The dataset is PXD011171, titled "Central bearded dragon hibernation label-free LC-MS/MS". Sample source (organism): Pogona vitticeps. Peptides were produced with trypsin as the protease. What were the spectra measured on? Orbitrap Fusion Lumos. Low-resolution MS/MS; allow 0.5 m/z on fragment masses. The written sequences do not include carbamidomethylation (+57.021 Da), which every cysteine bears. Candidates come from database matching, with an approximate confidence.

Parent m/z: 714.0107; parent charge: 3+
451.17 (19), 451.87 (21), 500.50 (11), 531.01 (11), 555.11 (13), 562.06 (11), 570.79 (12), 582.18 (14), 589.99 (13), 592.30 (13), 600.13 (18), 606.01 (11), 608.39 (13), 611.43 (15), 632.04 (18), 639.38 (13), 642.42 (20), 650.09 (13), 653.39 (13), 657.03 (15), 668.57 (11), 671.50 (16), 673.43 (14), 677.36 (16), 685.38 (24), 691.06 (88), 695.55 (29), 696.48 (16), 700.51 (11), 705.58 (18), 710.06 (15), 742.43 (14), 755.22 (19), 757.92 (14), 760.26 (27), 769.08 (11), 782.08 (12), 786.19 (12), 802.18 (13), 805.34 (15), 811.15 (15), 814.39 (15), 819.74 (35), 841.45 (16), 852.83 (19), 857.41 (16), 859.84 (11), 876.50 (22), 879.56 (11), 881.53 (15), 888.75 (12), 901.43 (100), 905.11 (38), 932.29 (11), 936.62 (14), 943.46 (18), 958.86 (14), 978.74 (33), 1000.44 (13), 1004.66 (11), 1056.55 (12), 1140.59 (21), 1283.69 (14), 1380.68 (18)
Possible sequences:
1. SPFGLEEPPWVPDKECPR [confident]
Mods: only the fixed ones
Precursor mass error: +0.3 ppm
Intensity explained: 41%
Cleavages seen: 8 of 17
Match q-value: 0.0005
From protein: Zinc finger FYVE domain-containing protein 21 isoform X1 (ZFYVE21, A0A6J0UV72)
Species: Pogona vitticeps
Peak identities:
901.43: y7
451.17: y7^2+
1000.44: y8 +V
1283.69: y10 +PW
642.42: y10^2+
1380.68: y11 +P
691.06: y11^2+
819.74: y13^2+ +EE
876.50: y14^2+ +L
905.11: y15^2+ +G
978.74: y16^2+ +F
760.26: b7
857.41: b8 +P
1140.59: b10 +PW
570.79: b10^2+
611.43: b11-18^2+